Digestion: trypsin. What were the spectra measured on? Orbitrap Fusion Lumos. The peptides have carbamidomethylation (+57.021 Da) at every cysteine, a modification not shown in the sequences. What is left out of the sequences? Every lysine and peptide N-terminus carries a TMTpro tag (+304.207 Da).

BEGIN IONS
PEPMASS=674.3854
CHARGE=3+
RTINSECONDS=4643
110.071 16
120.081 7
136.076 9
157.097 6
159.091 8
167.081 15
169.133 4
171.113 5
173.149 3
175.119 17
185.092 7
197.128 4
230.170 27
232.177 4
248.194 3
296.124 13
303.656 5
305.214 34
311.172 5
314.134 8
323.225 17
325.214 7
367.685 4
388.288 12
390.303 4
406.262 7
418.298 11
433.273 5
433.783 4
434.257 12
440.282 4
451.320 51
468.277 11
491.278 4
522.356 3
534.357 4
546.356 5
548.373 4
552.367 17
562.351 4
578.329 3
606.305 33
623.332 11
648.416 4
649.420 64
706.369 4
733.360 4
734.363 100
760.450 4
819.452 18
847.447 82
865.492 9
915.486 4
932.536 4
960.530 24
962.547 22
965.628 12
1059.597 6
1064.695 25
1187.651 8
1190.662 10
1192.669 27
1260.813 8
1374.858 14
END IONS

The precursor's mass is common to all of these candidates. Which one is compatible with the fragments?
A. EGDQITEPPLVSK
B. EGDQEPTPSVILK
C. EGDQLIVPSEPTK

C, EGDQLIVPSEPTK. Match counts for b and y ions: 6 for A, 5 for B and 13 for C.

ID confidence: very strong
Ions assigned: 451.32 = y1 +K; 552.37 = y2 +T; 649.42 = y3 +P; 325.21 = y3^2; 865.49 = y5 +SE; 962.55 = y6 +P; 434.26 = b1 +E; 491.28 = b2 +G; 606.31 = b3 +D; 734.36 = b4 +Q; 847.45 = b5 +L; 960.53 = b6 +I; 1059.60 = b7 +V; 534.36 = y2-H2O; 760.45 = y4-H2O; 406.26 = a1; 706.37 = a4; 819.45 = a5; 932.54 = a6; 157.10 = internal PS-CO; 167.08 = internal PS-H2O; 169.13 = internal VP-CO; 185.09 = internal PS; 197.13 = internal VP; 296.12 = internal PSE-H2O; 314.13 = internal PSE; 305.21 = tag ion